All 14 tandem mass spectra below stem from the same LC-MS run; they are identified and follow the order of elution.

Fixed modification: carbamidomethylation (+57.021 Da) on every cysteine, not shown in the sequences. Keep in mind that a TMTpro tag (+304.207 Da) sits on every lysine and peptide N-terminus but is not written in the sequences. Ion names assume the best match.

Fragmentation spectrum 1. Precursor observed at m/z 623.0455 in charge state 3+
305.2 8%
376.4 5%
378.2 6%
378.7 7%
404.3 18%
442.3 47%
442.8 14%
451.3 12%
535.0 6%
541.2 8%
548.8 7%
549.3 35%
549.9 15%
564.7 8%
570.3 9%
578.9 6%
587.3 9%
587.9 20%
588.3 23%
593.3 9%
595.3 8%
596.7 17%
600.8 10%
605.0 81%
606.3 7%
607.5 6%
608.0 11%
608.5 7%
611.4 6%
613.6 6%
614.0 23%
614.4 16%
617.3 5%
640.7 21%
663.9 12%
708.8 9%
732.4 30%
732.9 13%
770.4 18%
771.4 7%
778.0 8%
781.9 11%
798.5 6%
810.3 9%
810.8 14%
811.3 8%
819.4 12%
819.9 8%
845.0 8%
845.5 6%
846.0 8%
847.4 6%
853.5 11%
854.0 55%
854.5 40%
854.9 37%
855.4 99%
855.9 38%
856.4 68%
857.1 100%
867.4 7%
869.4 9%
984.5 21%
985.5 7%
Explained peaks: y1 at 451.3, y2²⁺ at 442.3, y4²⁺ at 549.3, y6²⁺ at 663.9, y7²⁺ at 732.4, b1 at 404.3, b2 at 541.2, b4 at 770.4, b5 at 869.4, b6 at 984.5, b7²⁺ at 708.8, a1 at 376.4, precursor-H2O³⁺ at 617.3, b4 M+1 at 771.4, b6 M+1 at 985.5
Peptide: VHNDVDKK 90%
Modified residues: only the fixed ones
Formula: C64[13C]21H142N16[15N]6O23
Monoisotopic mass: 1866.1145 Da
Source protein: Methionine ABC transporter ATP-binding protein (KY5_5632, A0A291QFT4)
Organism: Streptomyces formicae

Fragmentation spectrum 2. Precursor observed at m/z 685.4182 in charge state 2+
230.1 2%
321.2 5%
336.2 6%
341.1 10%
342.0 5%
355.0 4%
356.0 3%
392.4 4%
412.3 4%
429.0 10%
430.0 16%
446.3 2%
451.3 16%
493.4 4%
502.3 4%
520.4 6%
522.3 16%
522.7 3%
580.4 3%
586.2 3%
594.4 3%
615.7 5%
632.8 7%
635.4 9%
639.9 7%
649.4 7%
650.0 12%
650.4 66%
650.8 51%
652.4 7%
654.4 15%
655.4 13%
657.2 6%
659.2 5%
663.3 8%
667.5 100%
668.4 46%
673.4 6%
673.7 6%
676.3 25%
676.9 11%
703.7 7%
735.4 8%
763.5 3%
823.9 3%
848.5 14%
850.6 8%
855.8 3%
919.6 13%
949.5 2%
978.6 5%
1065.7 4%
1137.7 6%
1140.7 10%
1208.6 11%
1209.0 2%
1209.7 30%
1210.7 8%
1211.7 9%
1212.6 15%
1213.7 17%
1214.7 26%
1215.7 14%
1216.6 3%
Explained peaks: y1 at 451.3, y2 at 522.3, y3 at 635.4, y4 at 763.5, y5 at 850.6, y6 at 978.6, b1 at 392.4, b2 at 520.4, b4 at 735.4, b5 at 848.5, b6 at 919.6, b2-H2O at 502.3, precursor-H2O²⁺ at 676.3
Peptide: SQSQLAK 90%
Modified residues: only the fixed ones
Formula: C47[13C]14H106N12[15N]4O18
Monoisotopic mass: 1368.8222 Da
Source protein: Arginine repressor (argR, A0ABY3WU51)
Organism: Streptomyces formicae

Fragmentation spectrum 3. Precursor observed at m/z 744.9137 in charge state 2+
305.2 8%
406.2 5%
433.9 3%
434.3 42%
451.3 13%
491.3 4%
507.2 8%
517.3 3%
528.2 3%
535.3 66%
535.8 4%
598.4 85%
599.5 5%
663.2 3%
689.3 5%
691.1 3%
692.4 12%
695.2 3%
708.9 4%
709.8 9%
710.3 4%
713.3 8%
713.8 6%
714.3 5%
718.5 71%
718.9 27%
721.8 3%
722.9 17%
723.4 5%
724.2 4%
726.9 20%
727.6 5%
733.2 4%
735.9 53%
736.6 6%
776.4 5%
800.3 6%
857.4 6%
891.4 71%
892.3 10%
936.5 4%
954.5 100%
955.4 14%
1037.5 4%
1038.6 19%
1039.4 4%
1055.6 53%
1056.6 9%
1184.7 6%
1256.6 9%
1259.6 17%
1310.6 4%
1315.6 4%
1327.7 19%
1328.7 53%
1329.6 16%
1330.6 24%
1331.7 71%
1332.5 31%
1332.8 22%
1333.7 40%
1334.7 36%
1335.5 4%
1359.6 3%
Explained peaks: y1 at 451.3, y2 at 598.4, y3 at 713.3, y4 at 800.3, y5 at 857.4, y6 at 954.5, y7 at 1055.6, y7²⁺ at 528.2, b1 at 434.3, b2 at 535.3, b4 at 689.3, b5 at 776.4, b6 at 891.4, b7 at 1038.6, y6-H2O at 936.5, y7-H2O at 1037.5, b2-H2O at 517.3, a1 at 406.2, a2 at 507.2, precursor-H2O²⁺ at 735.9, y2 M+1 at 599.5, b6 M+1 at 892.3, y6 M+1 at 955.4, b7 M+1 at 1039.4, y7 M+1 at 1056.6
Peptide: ETPGSDFK 99%
Modified residues: only the fixed ones
Formula: C54[13C]14H107N11[15N]4O21
Monoisotopic mass: 1487.8117 Da
Source protein: Cell division protein FtsI [Peptidoglycan synthetase] (KY5_3768, A0A291QBA4)
Organism: Streptomyces formicae

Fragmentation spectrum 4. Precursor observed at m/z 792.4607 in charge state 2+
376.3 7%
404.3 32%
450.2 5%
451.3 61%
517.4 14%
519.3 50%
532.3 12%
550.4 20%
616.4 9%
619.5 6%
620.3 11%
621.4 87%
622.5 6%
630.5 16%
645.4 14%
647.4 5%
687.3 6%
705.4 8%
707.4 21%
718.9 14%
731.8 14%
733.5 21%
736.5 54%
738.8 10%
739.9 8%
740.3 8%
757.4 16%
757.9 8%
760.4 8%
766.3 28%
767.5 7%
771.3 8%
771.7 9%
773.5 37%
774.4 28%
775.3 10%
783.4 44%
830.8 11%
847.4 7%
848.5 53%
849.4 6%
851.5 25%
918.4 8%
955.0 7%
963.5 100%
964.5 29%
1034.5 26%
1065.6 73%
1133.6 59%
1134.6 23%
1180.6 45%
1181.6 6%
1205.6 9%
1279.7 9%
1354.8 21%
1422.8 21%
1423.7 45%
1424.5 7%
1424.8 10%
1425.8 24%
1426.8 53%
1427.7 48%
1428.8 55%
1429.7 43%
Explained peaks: y1 at 451.3, y2 at 550.4, y3 at 621.4, y4 at 736.5, y5 at 851.5, y7 at 1065.6, y8 at 1180.6, b1 at 404.3, b2 at 519.3, b3 at 620.3, b4 at 733.5, b5 at 848.5, b6 at 963.5, b7 at 1034.5, b8 at 1133.6, a1 at 376.3, a4 at 705.4, precursor-H2O²⁺ at 783.4, y3 M+1 at 622.5, b5 M+1 at 849.4, b6 M+1 at 964.5, b8 M+1 at 1134.6, y8 M+1 at 1181.6
Peptide: VDTIDDAVK 99%
Modified residues: only the fixed ones
Formula: C57[13C]14H120N12[15N]4O23
Monoisotopic mass: 1582.9063 Da
Source protein: endopeptidase La (KY5_5324, A0A291QFF9)
Organism: Streptomyces formicae

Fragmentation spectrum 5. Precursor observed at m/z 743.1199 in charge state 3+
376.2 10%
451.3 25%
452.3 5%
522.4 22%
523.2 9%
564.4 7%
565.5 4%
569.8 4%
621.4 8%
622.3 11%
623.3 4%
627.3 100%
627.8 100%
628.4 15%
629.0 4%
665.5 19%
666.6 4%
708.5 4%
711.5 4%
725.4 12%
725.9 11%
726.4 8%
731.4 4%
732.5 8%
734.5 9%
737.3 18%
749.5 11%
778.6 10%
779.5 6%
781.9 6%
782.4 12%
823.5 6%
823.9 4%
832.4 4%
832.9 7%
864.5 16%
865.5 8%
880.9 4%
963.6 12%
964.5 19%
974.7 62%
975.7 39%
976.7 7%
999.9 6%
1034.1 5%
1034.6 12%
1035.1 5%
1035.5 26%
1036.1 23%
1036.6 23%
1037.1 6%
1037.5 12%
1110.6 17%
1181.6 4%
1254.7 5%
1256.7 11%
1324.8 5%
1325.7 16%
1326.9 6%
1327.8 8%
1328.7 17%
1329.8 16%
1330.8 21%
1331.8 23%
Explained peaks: y1 at 451.3, y2 at 564.4, y3 at 665.5, y4 at 778.6, y6 at 974.7, b5²⁺ at 569.8, b6²⁺ at 627.8, b8²⁺ at 725.4, b9²⁺ at 782.4, b10²⁺ at 832.4, b10-H2O²⁺ at 823.5, a5 at 1110.6, precursor-H2O³⁺ at 737.3, y1 M+1 at 452.3, y3 M+1 at 666.6, y4 M+1 at 779.5, y6 M+1 at 975.7
Peptide: EKTGNDPVITLK 99%
Modified residues: only the fixed ones
Formula: C81[13C]21H174N18[15N]6O29
Monoisotopic mass: 2226.3405 Da
Source protein: Small ribosomal subunit protein uS7 (rpsG, A0A291QDM7)
Organism: Streptomyces formicae

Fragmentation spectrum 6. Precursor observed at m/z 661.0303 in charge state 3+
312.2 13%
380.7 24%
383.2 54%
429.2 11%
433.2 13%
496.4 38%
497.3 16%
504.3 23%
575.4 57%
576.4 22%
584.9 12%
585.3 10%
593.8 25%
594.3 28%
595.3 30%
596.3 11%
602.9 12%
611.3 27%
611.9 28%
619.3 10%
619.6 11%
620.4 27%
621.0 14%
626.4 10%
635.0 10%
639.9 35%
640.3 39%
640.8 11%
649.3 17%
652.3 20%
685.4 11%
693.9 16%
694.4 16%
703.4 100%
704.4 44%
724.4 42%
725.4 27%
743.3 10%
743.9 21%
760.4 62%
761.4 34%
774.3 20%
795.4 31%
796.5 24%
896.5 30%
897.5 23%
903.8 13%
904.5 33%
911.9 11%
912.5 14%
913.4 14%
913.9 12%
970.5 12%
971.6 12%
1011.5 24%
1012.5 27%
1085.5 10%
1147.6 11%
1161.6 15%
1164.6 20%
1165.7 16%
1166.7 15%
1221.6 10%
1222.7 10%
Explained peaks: y2 at 312.2, y3 at 383.2, y4 at 496.4, y5 at 595.3, y6 at 724.4, y7 at 795.4, y8 at 896.5, y9 at 1011.5, y11 at 1221.6, y11²⁺ at 611.3, y12²⁺ at 639.9, b1 at 433.2, b2 at 504.3, b3 at 575.4, b4 at 703.4, b5 at 760.4, b7 at 970.5, b8 at 1085.5, b9²⁺ at 594.3, b11²⁺ at 693.9, b15²⁺ at 904.5, b9-H2O²⁺ at 584.9, b10-H2O²⁺ at 620.4, y4 M+1 at 497.3, b3 M+1 at 576.4, y5 M+1 at 596.3, b4 M+1 at 704.4, b5 M+1 at 761.4
Peptide: QAAQGPLDTAEVLAHR 99%
Modified residues: only the fixed ones
Formula: C79[13C]7H142N24[15N]2O27
Monoisotopic mass: 1980.0713 Da
Source protein: PF00070 family, FAD-dependent NAD(P)-disulfide oxidoreductase (KY5_7475, A0A291QM00)
Organism: Streptomyces formicae

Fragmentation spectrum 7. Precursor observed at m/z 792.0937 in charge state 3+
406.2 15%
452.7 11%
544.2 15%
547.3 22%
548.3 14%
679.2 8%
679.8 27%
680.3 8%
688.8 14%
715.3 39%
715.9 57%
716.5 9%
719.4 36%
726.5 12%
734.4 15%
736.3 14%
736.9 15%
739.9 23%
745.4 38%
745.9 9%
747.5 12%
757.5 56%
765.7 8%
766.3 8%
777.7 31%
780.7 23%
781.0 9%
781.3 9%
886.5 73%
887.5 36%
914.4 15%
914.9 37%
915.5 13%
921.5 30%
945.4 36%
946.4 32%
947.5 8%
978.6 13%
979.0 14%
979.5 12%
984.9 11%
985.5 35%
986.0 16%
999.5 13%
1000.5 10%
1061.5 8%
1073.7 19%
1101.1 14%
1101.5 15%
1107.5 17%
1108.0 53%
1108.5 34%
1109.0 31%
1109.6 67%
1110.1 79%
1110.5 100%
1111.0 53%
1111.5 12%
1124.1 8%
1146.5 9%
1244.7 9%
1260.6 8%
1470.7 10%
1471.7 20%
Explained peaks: y4 at 547.3, y8 at 945.4, y11 at 1244.7, y13 at 1470.7, y13²⁺ at 736.3, y18²⁺ at 985.5, b1 at 406.2, b6²⁺ at 452.7, b11²⁺ at 715.9, b15²⁺ at 914.9, b16²⁺ at 978.6, b18²⁺ at 1101.1, y12-NH3²⁺ at 679.2, b6-H2O at 886.5, b6-H2O M+1 at 887.5
Peptide: TPGSTRPELADVLGEQPFR 90%
Modified residues: only the fixed ones
Formula: C98[13C]7H169N27[15N]2O33
Monoisotopic mass: 2373.2613 Da
Source protein: Beta-lactamase (KY5_4029c, A0A291QC29)
Organism: Streptomyces formicae

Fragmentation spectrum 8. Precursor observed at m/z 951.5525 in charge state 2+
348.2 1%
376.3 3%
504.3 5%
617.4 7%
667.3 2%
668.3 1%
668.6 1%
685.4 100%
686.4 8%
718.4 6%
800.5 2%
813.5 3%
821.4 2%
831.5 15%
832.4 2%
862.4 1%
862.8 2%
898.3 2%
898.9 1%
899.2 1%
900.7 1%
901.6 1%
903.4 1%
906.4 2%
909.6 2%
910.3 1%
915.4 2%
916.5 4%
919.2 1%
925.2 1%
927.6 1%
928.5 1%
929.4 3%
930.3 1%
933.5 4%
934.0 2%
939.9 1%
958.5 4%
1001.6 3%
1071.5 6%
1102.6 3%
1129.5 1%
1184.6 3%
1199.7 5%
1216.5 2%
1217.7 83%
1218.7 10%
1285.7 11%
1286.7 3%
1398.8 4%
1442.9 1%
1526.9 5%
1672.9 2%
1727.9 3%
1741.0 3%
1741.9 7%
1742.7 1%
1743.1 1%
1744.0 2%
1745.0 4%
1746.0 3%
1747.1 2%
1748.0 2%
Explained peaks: y7 at 685.4, y10 at 958.5, y11 at 1071.5, y12 at 1184.6, y13 at 1285.7, y14 at 1398.8, b1 at 376.3, b2 at 504.3, b3 at 617.4, b4 at 718.4, b5 at 831.5, b7 at 1001.6, b8 at 1102.6, b9 at 1217.7, b15 at 1727.9, y7-H2O at 667.3, b5-H2O at 813.5, b6-NH3 at 927.6, b9-H2O at 1199.7, a6 at 916.5, y7-H2O M+1 at 668.3, y7 M+1 at 686.4, b5 M+1 at 832.4, b9 M+1 at 1218.7
Peptide: AQITLLGTDPGATALR 99%
Modified residues: only the fixed ones
Formula: C77[13C]7H145N21[15N]2O26
Monoisotopic mass: 1901.0907 Da
Source protein: Rifampin monooxygenase (KY5_0184, A0A291Q0U3)
Organism: Streptomyces formicae

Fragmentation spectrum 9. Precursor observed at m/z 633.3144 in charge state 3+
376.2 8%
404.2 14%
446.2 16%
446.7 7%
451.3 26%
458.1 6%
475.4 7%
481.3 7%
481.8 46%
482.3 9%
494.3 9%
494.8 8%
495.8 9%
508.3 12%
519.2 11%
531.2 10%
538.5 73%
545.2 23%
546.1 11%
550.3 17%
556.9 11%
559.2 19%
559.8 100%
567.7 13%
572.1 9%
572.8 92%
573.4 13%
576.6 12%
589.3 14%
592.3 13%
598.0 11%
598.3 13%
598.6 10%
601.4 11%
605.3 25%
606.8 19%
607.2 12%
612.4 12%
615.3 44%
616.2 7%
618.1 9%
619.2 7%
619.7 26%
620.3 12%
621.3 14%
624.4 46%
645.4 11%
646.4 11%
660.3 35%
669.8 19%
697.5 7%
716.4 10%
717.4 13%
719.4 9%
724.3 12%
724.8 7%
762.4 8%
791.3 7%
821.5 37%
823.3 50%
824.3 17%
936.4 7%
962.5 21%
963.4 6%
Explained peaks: y5 at 545.2, y6 at 660.3, y7 at 823.3, y8 at 936.4, b4 at 762.4, b6 at 962.5, b7²⁺ at 538.5, b8²⁺ at 619.7, b3-H2O at 645.4, y5 M+1 at 546.1, y7 M+1 at 824.3, b6 M+1 at 963.4
Peptide: GWDVEALYDPSGER 90%
Modified residues: only the fixed ones
Formula: C78[13C]7H125N19[15N]2O28
Monoisotopic mass: 1896.9178 Da
Source protein: Malonyl CoA-acyl carrier protein transacylase (KY5_7337, A0A291QLM9)
Organism: Streptomyces formicae

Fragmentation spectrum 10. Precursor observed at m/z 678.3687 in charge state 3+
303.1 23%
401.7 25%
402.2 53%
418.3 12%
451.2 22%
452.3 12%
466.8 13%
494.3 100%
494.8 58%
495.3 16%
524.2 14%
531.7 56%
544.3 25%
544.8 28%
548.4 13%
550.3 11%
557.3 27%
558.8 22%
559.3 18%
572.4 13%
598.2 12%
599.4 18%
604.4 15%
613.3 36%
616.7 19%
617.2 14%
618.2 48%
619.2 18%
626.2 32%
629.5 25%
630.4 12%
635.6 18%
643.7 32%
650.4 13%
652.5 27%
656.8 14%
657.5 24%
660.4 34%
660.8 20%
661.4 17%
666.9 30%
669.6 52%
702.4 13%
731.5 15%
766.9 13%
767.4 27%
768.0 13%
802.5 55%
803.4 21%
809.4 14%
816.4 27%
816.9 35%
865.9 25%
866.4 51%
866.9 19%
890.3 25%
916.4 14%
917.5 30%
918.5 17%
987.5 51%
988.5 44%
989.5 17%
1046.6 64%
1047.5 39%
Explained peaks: y2 at 303.1, y3 at 402.2, y8 at 987.5, y8²⁺ at 494.3, y9²⁺ at 558.8, b1 at 418.3, b4 at 731.5, b5 at 802.5, b6 at 917.5, b7 at 1046.6, b7²⁺ at 524.2, b8²⁺ at 572.4, b10²⁺ at 702.4, b11²⁺ at 767.4, b12²⁺ at 816.9, b13²⁺ at 866.4, b5 M+1 at 803.4, b6 M+1 at 918.5, b7 M+1 at 1047.5
Peptide: LAELADEPLM[+15.9949]EVVQR 99%
Modified residues: oxidation on M10
Formula: C82[13C]7H150N20[15N]2O29S
Monoisotopic mass: 2032.0835 Da
Source protein: Phosphatase (KY5_1499c, A0A291Q4U6)
Organism: Streptomyces formicae

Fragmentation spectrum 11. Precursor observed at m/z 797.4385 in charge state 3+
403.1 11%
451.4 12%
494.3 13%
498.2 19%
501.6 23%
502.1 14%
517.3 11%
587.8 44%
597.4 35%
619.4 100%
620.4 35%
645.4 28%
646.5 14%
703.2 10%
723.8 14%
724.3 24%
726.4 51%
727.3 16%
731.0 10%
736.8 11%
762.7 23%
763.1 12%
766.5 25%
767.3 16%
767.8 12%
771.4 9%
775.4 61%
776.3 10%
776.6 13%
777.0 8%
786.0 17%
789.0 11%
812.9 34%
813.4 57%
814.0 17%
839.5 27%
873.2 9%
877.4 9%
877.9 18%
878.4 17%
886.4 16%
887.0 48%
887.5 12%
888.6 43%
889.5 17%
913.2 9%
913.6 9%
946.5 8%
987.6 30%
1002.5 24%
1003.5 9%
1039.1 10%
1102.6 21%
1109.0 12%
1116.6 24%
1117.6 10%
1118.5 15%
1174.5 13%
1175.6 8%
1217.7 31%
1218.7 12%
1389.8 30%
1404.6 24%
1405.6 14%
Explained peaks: y1 at 451.4, y3 at 619.4, y4 at 766.5, y5 at 913.6, b2 at 517.3, b6 at 946.5, b13²⁺ at 812.9, b14²⁺ at 887.0, y3 M+1 at 620.4
Peptide: LVGGEWGTTGTNFFPAK 90%
Modified residues: only the fixed ones
Formula: C99[13C]14H170N22[15N]4O30
Monoisotopic mass: 2389.2927 Da
Source protein: Putative ABC transporter integral membrane protein (KY5_3286, A0A291QA36)
Organism: Streptomyces formicae

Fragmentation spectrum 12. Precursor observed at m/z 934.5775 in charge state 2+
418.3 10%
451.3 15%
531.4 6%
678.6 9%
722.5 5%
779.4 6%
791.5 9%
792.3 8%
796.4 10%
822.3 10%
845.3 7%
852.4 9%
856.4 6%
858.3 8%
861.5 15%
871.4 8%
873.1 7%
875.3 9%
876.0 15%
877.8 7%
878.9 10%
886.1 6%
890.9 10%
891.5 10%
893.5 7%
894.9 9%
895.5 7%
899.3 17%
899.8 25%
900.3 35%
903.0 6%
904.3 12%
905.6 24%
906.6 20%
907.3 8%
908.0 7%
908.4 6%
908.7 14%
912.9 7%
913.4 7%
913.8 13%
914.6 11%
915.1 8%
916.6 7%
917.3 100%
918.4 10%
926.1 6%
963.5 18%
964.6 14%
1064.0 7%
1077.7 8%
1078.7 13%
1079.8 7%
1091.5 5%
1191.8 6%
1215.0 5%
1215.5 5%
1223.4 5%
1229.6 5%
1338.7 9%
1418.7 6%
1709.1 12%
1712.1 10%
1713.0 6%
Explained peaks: y1 at 451.3, y7 at 963.5, y8 at 1077.7, b1 at 418.3, b2 at 531.4, b3 at 678.6, b4 at 791.5, b5 at 905.6, b9-H2O at 1229.6, a5 at 877.8
Peptide: LLFLNPASSAVK 90%
Modified residues: only the fixed ones
Formula: C75[13C]14H148N16[15N]4O22
Monoisotopic mass: 1867.1428 Da

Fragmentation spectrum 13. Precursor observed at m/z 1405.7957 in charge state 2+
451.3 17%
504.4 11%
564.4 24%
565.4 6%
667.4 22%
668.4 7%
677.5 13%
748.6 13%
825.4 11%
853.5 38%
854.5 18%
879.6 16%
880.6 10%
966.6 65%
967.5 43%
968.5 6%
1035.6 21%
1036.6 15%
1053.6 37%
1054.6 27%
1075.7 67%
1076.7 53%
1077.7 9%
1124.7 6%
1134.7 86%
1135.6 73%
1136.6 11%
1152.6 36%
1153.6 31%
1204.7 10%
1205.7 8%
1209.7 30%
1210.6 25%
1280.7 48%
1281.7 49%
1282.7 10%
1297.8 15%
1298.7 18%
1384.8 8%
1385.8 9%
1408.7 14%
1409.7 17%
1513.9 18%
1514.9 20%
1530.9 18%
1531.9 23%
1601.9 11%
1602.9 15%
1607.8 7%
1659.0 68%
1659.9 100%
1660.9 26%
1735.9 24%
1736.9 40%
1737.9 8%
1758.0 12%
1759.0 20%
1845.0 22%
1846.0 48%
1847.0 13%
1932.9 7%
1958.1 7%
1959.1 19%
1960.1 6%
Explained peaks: y1 at 451.3, y2 at 564.4, y3 at 677.5, y4 at 748.6, y5 at 879.6, y7 at 1075.7, y8 at 1204.7, y11 at 1530.9, y12 at 1601.9, y13 at 1659.0, y14 at 1758.0, y15 at 1845.0, y16 at 1958.1, b2 at 504.4, b3 at 667.4, b4 at 853.5, b5 at 966.6, b6 at 1053.6, b7 at 1152.6, b8 at 1209.7, b9 at 1280.7, b10 at 1408.7, b13 at 1735.9, y10-H2O at 1384.8, y10-NH3 at 1385.8, y11-NH3 at 1513.9, b6-H2O at 1035.6, b7-H2O at 1134.7, a4 at 825.4, a7 at 1124.7, y2 M+1 at 565.4, b3 M+1 at 668.4, b4 M+1 at 854.5, y5 M+1 at 880.6, b5 M+1 at 967.5, b6 M+1 at 1054.6, y7 M+1 at 1076.7, b7-H2O M+1 at 1135.6, b7 M+1 at 1153.6, y8 M+1 at 1205.7, b8 M+1 at 1210.6, y11-NH3 M+1 at 1514.9
Peptide: AQYWLSVGAQPTEPVMAILK 99%
Modified residues: only the fixed ones
Formula: C118[13C]14H210N26[15N]4O34S
Monoisotopic mass: 2809.5698 Da
Source protein: Small ribosomal subunit protein bS16 (rpsP, A0A291QH74)
Organism: Streptomyces formicae

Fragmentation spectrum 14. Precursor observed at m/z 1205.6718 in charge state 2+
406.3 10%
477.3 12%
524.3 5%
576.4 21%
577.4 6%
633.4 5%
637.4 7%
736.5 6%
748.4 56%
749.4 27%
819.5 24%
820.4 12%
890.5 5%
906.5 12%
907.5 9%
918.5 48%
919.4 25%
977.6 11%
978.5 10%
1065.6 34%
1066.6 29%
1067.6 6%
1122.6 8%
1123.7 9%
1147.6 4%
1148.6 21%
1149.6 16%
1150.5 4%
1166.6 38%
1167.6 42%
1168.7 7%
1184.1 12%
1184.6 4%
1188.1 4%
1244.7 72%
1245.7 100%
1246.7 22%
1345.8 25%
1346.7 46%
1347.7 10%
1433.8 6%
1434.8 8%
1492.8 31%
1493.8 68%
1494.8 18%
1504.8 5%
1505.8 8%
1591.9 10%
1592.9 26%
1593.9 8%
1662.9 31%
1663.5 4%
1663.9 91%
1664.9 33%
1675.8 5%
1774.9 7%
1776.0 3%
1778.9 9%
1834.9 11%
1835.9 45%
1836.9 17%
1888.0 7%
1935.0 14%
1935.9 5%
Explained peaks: y4 at 524.3, y5 at 637.4, y6 at 736.5, y8 at 906.5, y9 at 977.6, y11 at 1147.6, y12 at 1244.7, y13 at 1345.8, y14 at 1492.8, y15 at 1591.9, y16 at 1662.9, y18 at 1834.9, b1 at 406.3, b2 at 477.3, b3 at 576.4, b4 at 633.4, b5 at 748.4, b6 at 819.5, b7 at 918.5, b8 at 1065.6, b9 at 1166.6, b12 at 1433.8, b13 at 1504.8, b9-H2O at 1148.6, b10-H2O at 1245.7, a7 at 890.5, b3 M+1 at 577.4, b5 M+1 at 749.4, b6 M+1 at 820.4, b7 M+1 at 919.4, b8 M+1 at 1066.6, b9-H2O M+1 at 1149.6, b10-H2O M+1 at 1246.7
Peptide: TAVGDAVFTPGLAGLVLGEYR 99%
Modified residues: only the fixed ones
Formula: C104[13C]7H177N25[15N]2O32
Monoisotopic mass: 2409.3229 Da
Source protein: Putative two-component system response regulator (KY5_2103c, A0A291Q5W1)
Organism: Streptomyces formicae

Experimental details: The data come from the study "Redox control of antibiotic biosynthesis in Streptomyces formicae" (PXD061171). The sample originates from Streptomyces formicae. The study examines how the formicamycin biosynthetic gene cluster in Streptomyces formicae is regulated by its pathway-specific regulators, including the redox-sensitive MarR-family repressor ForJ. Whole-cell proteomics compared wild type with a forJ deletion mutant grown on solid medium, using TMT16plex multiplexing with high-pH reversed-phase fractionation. Enzyme used for proteolysis: trypsin. The mass spectrometer used was Orbitrap Eclipse, with CID as the fragmentation method. Fragment masses are of low resolution, good to about 0.5 m/z.